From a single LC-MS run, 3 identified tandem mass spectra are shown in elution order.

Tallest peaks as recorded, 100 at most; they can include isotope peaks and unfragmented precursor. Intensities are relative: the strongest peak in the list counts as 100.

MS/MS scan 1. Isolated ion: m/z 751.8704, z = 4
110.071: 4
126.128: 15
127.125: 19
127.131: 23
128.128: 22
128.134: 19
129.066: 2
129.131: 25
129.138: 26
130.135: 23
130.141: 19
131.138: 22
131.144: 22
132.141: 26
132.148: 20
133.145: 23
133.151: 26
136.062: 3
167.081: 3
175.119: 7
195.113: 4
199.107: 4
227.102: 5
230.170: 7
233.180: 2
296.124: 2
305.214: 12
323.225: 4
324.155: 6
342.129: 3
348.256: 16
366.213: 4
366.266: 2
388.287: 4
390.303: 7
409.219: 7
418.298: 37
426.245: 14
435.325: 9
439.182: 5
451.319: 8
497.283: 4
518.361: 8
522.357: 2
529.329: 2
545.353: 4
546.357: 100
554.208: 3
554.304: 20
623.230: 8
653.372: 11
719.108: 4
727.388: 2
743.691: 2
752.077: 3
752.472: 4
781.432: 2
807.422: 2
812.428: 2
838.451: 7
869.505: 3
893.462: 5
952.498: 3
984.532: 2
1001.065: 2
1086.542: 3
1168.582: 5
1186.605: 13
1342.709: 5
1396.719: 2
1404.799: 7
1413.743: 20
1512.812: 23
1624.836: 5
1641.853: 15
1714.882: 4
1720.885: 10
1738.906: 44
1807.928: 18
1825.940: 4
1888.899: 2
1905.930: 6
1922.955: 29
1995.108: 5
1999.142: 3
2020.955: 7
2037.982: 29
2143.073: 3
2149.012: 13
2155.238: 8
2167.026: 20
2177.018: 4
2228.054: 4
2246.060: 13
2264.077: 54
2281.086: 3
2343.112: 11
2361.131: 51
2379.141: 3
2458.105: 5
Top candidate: [+304.2071]-LQPPEDDS[+79.9663]PEVARPHNGQVGAPPGR
Confidence: 0.99
Identified fragments: y1 = 175.119, y4 = 426.245, y5 = 497.283, y6 = 554.304, y7 = 653.372, y8 = 781.432, y9 = 838.451, y10 = 952.498, y12 = 1186.605, y13 = 1342.709, y14 = 1413.743, y15 = 1512.812, y16 = 1641.853, y17 = 1738.906, b1 = 418.298, b2 = 546.357, b5 = 869.505, b6 = 984.532, b16 = 2167.026, y4-NH3 = 409.219, y14-NH3 = 1396.719, y16-NH3 = 1624.836, y16-H2O 2+ = 812.428, y18-H3PO4 = 1807.928, y19-H3PO4 = 1922.955, y20-H3PO4 = 2037.982, y22-H3PO4 = 2264.077, y23-H3PO4 = 2361.131, b2-NH3 = 529.329, b8-H3PO4 = 1168.582, b13-H3PO4 = 1720.885, b16-H2O = 2149.012, a1 = 390.303, a2 = 518.361, int GA = 129.066, int PP = 195.113, int PE-CO = 199.107, int PE = 227.102, int PPE = 324.155, int PED = 342.129, int PPED = 439.182, int PPEDD = 554.208, H immonium = 110.071, cleaved tag = 305.214, reporter = 126.128, reporter = 127.125, reporter = 127.131, reporter = 128.128, reporter = 128.134, reporter = 129.131, reporter = 129.138, reporter = 130.135, reporter = 130.141, reporter = 131.138, reporter = 131.144, reporter = 132.141, reporter = 132.148, reporter = 133.145, reporter = 133.151

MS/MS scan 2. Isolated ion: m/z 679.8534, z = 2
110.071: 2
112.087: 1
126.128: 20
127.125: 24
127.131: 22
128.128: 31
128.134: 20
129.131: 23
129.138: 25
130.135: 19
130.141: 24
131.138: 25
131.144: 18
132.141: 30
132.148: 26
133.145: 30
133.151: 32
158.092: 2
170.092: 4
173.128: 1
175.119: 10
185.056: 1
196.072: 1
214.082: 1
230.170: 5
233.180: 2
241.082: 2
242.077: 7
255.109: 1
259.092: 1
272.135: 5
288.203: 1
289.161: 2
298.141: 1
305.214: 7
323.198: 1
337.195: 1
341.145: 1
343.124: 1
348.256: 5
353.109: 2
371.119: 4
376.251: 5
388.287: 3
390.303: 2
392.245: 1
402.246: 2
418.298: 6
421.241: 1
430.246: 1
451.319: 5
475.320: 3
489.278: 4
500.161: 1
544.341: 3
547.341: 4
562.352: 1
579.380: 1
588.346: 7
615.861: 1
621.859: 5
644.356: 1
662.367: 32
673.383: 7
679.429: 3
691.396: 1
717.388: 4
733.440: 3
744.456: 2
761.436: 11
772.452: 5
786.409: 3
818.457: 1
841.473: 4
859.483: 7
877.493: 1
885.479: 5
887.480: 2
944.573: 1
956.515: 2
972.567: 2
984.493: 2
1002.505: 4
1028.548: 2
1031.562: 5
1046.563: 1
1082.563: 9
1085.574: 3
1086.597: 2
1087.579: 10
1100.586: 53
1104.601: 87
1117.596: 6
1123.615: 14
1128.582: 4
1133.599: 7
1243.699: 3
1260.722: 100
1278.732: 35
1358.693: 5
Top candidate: [+304.2071]-AVS[+79.9663]EVSINR
Confidence: 0.90
Identified fragments: y1 = 175.119, y2 = 289.161, y3 = 402.246, y4 = 489.278, y5 = 588.346, y6 = 717.388, b1 = 376.251, b2 = 475.320, y1-NH3 = 158.092, y2-NH3 = 272.135, y7-H3PO4 = 786.409, y8-H3PO4 = 885.479, b3-H3PO4 = 544.341, b4-H3PO4 = 673.383, b5-H3PO4 = 772.452, b6-H3PO4 = 859.483, b7-H3PO4 = 972.567, a1 = 348.256, p = 1358.693, R-NH3 immonium = 112.087, cleaved tag = 305.214, reporter = 126.128, reporter = 127.125, reporter = 127.131, reporter = 128.128, reporter = 128.134, reporter = 129.131, reporter = 129.138, reporter = 130.135, reporter = 130.141, reporter = 131.138, reporter = 131.144, reporter = 132.141, reporter = 132.148, reporter = 133.145, reporter = 133.151

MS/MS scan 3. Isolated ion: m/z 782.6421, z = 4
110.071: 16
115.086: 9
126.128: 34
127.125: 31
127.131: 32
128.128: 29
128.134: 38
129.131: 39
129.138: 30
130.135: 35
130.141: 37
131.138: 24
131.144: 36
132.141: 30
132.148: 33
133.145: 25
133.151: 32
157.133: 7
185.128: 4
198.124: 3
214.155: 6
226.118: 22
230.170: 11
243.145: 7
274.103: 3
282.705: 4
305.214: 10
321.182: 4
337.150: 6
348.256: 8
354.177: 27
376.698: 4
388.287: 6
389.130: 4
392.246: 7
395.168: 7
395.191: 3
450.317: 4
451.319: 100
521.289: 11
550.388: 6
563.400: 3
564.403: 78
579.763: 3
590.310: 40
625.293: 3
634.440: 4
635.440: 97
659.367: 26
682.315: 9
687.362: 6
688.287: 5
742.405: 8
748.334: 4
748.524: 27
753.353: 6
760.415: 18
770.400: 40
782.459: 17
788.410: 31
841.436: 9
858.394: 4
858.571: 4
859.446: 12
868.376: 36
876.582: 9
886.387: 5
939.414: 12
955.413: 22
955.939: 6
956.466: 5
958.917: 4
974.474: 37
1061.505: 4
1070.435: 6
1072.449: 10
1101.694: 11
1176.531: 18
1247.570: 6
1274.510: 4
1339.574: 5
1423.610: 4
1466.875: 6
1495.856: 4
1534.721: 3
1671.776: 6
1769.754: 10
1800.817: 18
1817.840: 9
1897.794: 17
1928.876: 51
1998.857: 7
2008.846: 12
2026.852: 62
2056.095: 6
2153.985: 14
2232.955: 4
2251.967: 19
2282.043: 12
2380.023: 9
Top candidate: [+304.2071]-SES[+79.9663]PTADSDASSLHEQPQQIAIK[+304.2071]
Confidence: 0.99
Identified fragments: y1 = 451.319, y2 = 564.403, y2 2+ = 282.705, y3 = 635.440, y4 = 748.524, y5 = 876.582, y7 = 1101.694, y10 = 1495.856, y16 = 2056.095, b1 = 392.246, b2 = 521.289, b3 = 688.287, b5 = 886.387, b7 = 1072.449, b9 = 1274.510, b14 = 1769.754, b16 = 2026.852, b18 = 2251.967, b19 = 2380.023, b3-H3PO4 = 590.310, b4-H3PO4 = 687.362, b5-H3PO4 = 788.410, b5-H2O = 868.376, b6-H3PO4 = 859.446, b6-H2O = 939.414, b7-H3PO4 = 974.474, b8-H3PO4 = 1061.505, b9-H3PO4 = 1176.531, b10-H3PO4 = 1247.570, b13-H3PO4 = 1534.721, b14-H3PO4 = 1671.776, b15-H3PO4 = 1800.817, b16-H3PO4 = 1928.876, b16-H2O = 2008.846, b18-H3PO4 = 2153.985, b19-H3PO4 = 2282.043, a5 = 858.394, a16 = 1998.857, int IA-CO = 157.133, int IA = 185.128, int QP-CO = 198.124, int QP = 226.118, int ADS = 274.103, int QPQ = 354.177, int ADSD = 389.130, int HEQ = 395.168, H immonium = 110.071, cleaved tag = 305.214, reporter = 126.128, reporter = 127.125, reporter = 127.131, reporter = 128.128, reporter = 128.134, reporter = 129.131, reporter = 129.138, reporter = 130.135, reporter = 130.141, reporter = 131.138, reporter = 131.144, reporter = 132.141, reporter = 132.148, reporter = 133.145, reporter = 133.151

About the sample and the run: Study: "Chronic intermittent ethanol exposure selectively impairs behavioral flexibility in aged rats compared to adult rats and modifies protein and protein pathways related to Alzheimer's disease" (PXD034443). The sample was prepared from Rattus norvegicus. Recorded for this sample: material: hippocampus; time: aged (70 weeks old at start); extract: phosphopeptide enrichment; tmt mix: ethanol gavage and water gavage rats; fraction: 5. Protease for the digest: trypsin. The instrument was Q Exactive HF.